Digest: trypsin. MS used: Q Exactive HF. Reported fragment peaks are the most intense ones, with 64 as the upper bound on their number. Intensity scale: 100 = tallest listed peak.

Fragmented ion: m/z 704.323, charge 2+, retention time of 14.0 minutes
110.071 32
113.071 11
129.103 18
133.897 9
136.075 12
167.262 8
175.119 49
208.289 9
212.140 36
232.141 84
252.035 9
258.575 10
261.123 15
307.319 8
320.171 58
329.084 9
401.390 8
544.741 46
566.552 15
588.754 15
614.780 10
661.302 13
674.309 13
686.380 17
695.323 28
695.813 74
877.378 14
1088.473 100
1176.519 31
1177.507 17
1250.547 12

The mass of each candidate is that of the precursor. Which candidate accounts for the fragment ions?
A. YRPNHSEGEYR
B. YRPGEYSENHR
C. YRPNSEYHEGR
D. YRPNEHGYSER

The answer is C, YRPNSEYHEGR.

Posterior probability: 0.99
Labelled peaks:
175.119,y(1)
232.141,y(2)
661.302,y(5)
877.378,y(7)
1088.473,y(9)
544.741,y(9)(2+)
320.171,b(2)
1176.519,b(9)
588.754,b(9)(2+)
695.323,prec-H2O(2+)
695.813,prec-NH3(2+)
110.071,Imm-H
136.075,Imm-Y